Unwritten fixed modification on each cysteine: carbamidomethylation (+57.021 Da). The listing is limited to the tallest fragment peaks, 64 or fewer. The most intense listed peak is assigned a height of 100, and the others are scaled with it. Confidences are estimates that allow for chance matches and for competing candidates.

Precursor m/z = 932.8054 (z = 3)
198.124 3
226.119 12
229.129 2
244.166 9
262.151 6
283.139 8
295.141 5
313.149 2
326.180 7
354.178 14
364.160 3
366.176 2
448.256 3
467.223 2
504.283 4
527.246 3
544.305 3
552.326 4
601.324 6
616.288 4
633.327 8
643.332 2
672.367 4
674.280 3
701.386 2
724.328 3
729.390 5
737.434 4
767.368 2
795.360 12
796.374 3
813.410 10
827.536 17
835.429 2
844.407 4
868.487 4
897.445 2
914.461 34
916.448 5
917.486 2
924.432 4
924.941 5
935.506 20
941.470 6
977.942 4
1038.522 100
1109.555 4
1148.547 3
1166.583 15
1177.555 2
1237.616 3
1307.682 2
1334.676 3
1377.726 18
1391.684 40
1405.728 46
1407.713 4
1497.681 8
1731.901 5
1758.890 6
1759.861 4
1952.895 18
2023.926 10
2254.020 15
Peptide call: GAAPVRPQGTPGASSAPGAGAPGAGPSGEAAPK
Estimated probability: 0.90
Could also be: nothing close
Modifications: none
Calculated mass: 2795.3951 Da
Intensity explained: 57%
Taxon: Streptomyces rimosus
Measured neutral mass: 2795.394 Da
Residues whose order the peaks leave open: G1-R6, P7-T10, P11-S15, P17-G18, G23-A24, G25-A31, P32-K33
Fragment matches: 244.166: y2, 813.410: y9, 941.470: y11, 1038.522: y12, 1109.555: y13, 1166.583: y14, 1237.616: y15, 1391.684: y17, 552.326: b6, 935.506: b10, 1334.676: b15, 1405.728: b16, 1758.890: b21, 835.429: b20-H2O^2, 1377.726: a16, 198.124: internal PQ-CO, 226.119: internal PQ, 283.139: internal PQG, 313.149: internal GTPG, 354.178: internal PGAGA, 467.223: internal PGAGPS

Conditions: Sampled organism(s): Streptomyces rimosus subsp. rimosus. Conditions of this sample: material: cells. Enzymatic digestion was performed using trypsin. Source instrument: Q Exactive HF. Fragment peaks have been charge-reduced to 1+ wherever their charge could be determined.